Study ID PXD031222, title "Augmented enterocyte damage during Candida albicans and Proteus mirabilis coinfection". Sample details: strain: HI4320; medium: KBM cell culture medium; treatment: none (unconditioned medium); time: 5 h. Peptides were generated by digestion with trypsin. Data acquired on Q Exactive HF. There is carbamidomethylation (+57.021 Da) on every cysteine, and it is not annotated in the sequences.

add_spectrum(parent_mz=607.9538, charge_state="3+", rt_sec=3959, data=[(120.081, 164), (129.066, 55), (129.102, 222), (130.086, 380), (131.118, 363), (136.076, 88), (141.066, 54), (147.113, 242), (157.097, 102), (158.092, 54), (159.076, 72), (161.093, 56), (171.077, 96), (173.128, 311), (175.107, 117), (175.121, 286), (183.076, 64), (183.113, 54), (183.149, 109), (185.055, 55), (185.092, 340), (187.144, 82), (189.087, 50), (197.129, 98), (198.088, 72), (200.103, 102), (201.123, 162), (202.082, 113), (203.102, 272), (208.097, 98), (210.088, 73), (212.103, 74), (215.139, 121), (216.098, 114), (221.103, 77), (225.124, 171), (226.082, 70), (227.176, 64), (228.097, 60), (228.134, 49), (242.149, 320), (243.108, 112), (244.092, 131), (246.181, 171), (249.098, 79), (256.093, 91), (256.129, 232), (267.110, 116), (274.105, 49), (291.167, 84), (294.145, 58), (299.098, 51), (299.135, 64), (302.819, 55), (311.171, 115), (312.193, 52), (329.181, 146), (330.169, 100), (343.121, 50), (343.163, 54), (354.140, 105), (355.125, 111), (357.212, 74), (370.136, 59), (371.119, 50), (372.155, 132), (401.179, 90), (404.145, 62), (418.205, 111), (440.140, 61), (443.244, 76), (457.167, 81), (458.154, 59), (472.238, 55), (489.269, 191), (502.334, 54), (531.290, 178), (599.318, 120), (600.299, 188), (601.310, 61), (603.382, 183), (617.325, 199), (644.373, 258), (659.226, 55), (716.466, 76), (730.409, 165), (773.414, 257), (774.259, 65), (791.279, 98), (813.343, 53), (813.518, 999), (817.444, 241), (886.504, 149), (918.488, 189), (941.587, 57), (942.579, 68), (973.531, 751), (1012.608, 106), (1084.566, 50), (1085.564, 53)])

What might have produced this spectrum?
N(deam)GTNSNSDITSIQNEVK
How sure: fairly confident
Close rivals: none

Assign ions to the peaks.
{"129.102": "y1-H2O", "130.086": "y1-NH3", "147.113": "y1", "246.181": "y2", "256.093": "b3-H2O", "274.105": "b3", "311.171": "internal SIQ-H2O", "329.181": "internal SIQ", "330.169": "internal DIT", "343.163": "internal NEV", "357.212": "y3-H2O", "370.136": "b4-H2O", "371.119": "b4-NH3", "457.167": "b5-H2O", "458.154": "b5-NH3", "472.238": "y4-NH3", "489.269": "y4", "599.318": "y5-H2O", "600.299": "y5-NH3", "617.325": "y5", "659.226": "b7-NH3", "730.409": "y6", "774.259": "b8-NH3", "791.279": "b8", "817.444": "y7", "918.488": "y8"}

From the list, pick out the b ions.
b3 and b8.

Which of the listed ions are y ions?
y1, y2, y4, y5, y6, y7 and y8.

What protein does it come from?
Flagellin 1 (fliC1, P42272, Proteus mirabilis), residues 101 to 117; the same sequence is also encoded elsewhere (other genes: 1).

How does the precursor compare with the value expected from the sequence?
The calculated value is m/z 607.9535, and the resulting error is +0.4 ppm.